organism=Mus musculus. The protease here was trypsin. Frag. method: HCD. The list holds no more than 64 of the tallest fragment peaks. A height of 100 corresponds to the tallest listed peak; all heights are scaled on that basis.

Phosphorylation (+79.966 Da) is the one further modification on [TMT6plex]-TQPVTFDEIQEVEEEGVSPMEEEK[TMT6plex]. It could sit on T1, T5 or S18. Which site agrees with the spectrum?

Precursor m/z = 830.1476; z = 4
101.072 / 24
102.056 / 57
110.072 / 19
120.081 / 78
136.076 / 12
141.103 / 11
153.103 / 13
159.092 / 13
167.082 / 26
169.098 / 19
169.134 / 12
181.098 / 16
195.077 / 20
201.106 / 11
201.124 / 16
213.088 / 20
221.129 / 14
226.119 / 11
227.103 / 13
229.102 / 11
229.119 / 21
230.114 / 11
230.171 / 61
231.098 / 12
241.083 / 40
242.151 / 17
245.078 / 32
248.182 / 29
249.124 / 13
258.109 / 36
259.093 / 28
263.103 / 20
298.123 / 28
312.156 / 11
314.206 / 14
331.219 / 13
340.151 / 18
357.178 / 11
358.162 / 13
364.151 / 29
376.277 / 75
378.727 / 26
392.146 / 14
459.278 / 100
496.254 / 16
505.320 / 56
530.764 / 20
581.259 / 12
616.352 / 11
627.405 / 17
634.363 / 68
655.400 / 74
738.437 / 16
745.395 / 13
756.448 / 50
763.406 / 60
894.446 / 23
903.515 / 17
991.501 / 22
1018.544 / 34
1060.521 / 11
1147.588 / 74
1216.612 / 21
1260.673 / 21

The evidence from b5 at 756.448, b7 at 1018.544 and b8 at 1147.588 fits S18 and not T5. It is S18, and not T1, that fits b2 at 459.278, b4 at 655.400 and b8 at 1147.588. The modification resides on S18; written in full, [TMT6plex]-TQPVTFDEIQEVEEEGVS[Phospho]PMEEEK[TMT6plex].

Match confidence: 0.99
Annotation: {"immonium Q": 101.072, "immonium E": 102.056, "immonium F": 120.081, "int. PM-CO": 201.106, "int. VT": 201.124, "int. TF-CO": 221.129, "int. QP": 226.119, "int. PM": 229.102, "int. EV": 229.119, "int. QE-CO": 230.114, "tag ion": 230.171, "int. EE-CO": 231.098, "int. EE-H2O": 241.083, "int. IQ": 242.151, "int. DE": 245.078, "int. TF": 249.124, "int. QE": 258.109, "int. EE": 259.093, "int. FD": 263.103, "b1": 331.219, "int. DEI-H2O": 340.151, "int. QEV": 357.178, "int. DEI": 358.162, "int. TFD": 364.151, "y1": 376.277, "int. FDE": 392.146, "b2": 459.278, "y6(2+)": 496.254, "y2": 505.320, "y7-H3PO4(2+)": 530.764, "y3-H2O": 616.352, "a4": 627.405, "y3": 634.363, "b4": 655.400, "b5-H2O": 738.437, "y4-H2O": 745.395, "b5": 756.448, "y4": 763.406, "y5": 894.446, "b6": 903.515, "y6": 991.501, "b7": 1018.544, "y7-H3PO4": 1060.521, "b8": 1147.588, "y9-H3PO4": 1216.612, "b9": 1260.673}